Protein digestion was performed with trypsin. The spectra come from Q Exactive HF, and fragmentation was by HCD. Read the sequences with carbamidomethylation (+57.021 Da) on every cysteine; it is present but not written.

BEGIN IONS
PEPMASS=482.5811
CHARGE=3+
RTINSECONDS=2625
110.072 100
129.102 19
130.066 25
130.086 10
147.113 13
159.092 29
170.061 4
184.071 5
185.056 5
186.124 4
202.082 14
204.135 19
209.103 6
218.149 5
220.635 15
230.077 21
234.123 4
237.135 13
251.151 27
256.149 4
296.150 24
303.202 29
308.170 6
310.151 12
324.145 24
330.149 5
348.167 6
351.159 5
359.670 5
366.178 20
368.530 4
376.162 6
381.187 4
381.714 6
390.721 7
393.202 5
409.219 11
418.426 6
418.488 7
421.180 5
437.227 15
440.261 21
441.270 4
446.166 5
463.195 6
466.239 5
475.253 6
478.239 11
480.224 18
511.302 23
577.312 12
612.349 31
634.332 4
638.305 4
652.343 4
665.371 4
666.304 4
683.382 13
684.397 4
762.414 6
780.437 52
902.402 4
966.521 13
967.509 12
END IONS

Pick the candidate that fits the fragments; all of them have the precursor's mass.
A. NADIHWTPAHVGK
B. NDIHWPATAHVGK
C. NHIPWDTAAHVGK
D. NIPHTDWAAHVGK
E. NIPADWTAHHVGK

Choose B, NDIHWPATAHVGK. b and y ions with a match: 7 for A, 15 for B, 8 for C, 7 for D and 6 for E.

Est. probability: 0.99
Annotation:
- y1+, 147.113
- y2+, 204.135
- y3+, 303.202
- y4+, 440.261
- y4++, 220.635
- y5+, 511.302
- y5++, 256.149
- y6+, 612.349
- y7+, 683.382
- y8+, 780.437
- y8++, 390.721
- y9+, 966.521
- y10+++, 368.530
- b2+, 230.077
- b4+, 480.224
- b5+, 666.304
- y1-H2O+, 129.102
- y1-NH3+, 130.086
- y2-H2O+, 186.124
- y7-H2O+, 665.371
- y8-H2O+, 762.414
- y8-H2O++, 381.714
- y9-NH3++, 475.253
- b4-NH3+, 463.195
- a2+, 202.082
- a5+, 638.305
- int. AH, 209.103
- int. HV, 237.135
- int. IH, 251.151
- int. HW-CO, 296.150
- int. AHV, 308.170
- int. TAH, 310.151
- int. HW, 324.145
- int. DIH, 366.178
- int. ATAH, 381.187
- int. TAHV, 409.219
- int. IHW, 437.227
- int. PATAH, 478.239
- int. PATAHV, 577.312
- imm H, 110.072
- imm W, 159.092